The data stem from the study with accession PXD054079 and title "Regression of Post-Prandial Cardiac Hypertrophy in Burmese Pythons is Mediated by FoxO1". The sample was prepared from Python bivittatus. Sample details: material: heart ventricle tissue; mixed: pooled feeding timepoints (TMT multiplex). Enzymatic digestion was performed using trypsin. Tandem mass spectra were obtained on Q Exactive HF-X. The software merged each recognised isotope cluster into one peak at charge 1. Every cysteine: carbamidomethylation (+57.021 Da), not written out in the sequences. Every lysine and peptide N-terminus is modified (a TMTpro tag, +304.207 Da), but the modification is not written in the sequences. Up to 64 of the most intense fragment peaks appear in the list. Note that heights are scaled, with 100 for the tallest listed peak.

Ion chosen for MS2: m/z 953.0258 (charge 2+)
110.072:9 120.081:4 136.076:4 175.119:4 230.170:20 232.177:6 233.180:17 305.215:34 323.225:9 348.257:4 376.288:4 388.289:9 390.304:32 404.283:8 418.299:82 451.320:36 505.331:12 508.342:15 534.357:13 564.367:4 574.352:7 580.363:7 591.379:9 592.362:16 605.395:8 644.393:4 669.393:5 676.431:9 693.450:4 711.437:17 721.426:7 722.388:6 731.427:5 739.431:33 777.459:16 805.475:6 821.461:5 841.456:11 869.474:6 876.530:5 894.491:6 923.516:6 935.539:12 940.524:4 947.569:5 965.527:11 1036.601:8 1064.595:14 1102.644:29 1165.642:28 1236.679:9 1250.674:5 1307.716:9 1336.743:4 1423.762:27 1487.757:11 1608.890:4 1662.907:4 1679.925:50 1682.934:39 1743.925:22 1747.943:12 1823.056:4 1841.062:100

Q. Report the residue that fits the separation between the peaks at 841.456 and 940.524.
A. Gap 99.068: valine (V), residue mass 99.068.

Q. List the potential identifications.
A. LPESYAVWM[Oxidation]GK (prob. 0.99)

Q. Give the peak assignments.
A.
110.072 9 ?
120.081 4 ?
136.076 4 immonium Y
175.119 4 ?
230.170 20 ?
232.177 6 ?
233.180 17 ?
305.215 34 tag ion
323.225 9 ?
348.257 4 ?
376.288 4 ?
388.289 9 ?
390.304 32 a1
404.283 8 ?
418.299 82 b1
451.320 36 y1
505.331 12 ?
508.342 15 y2
534.357 13 ?
564.367 4 ?
574.352 7 ?
580.363 7 ?
591.379 9 y3-CH4SO
592.362 16 ?
605.395 8 ?
644.393 4 b3
669.393 5 ?
676.431 9 ?
693.450 4 ?
711.437 17 ?
721.426 7 ?
722.388 6 ?
731.427 5 b4
739.431 33 ?
777.459 16 y4-CH4SO
805.475 6 ?
821.461 5 ?
841.456 11 y4
869.474 6 ?
876.530 5 y5-CH4SO
894.491 6 b5
923.516 6 ?
935.539 12 ?
940.524 4 y5
947.569 5 y6-CH4SO
965.527 11 b6
1036.601 8 a7
1064.595 14 b7
1102.644 29 ?
1165.642 28 ?
1236.679 9 ?
1250.674 5 b8
1307.716 9 ?
1336.743 4 ?
1423.762 27 y10-CH4SO
1487.757 11 y10
1608.890 4 ?
1662.907 4 ?
1679.925 50 ?
1682.934 39 ?
1743.925 22 ?
1747.943 12 ?
1823.056 4 ?
1841.062 100 ?